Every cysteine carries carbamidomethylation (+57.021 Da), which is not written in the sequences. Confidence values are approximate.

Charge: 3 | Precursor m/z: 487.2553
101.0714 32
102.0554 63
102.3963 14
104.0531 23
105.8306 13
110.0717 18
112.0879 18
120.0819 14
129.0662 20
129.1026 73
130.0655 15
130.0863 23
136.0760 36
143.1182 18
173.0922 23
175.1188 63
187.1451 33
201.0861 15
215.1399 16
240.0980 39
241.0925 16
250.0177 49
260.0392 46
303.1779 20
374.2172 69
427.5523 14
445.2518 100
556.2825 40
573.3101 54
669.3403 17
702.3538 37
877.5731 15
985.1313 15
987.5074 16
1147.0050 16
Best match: LTNGSLTAEQAAQR (very strong)
Modified residues: none
Chemical formula: C59H102N20O23
Matched intensity: 53%
Bond coverage: 7 of 13
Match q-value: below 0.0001
Protein: Uncharacterized protein (LtaPh_2209500, A0A640KGX4)
Location: 674-687
Protein's organism: Leishmania tarentolae
Measured neutral mass: 1458.744 Da
Residues whose order the peaks leave open: L1-T2, N3-A8
Matched peaks: y1 175.1188, y2 303.1779, y3 374.2172, y4 445.2518, y5 573.3101, y6 702.3538, b2 215.1399, y5-NH3 556.2825, a2 187.1451, internal TA 173.0922, internal AE 201.0861, imm(Q) 101.0714, imm(E) 102.0554, imm(R-NH3) 112.0879

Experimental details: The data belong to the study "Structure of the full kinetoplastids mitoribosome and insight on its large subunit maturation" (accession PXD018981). The study covers Leishmania tarentolae and Trypanosoma cruzi cruzi. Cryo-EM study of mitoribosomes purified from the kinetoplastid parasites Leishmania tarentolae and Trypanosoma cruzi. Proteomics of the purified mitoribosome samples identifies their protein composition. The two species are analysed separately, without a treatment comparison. Peptides were generated by digestion with trypsin. Fragmentation was carried out by HCD, with Q Exactive as the instrument.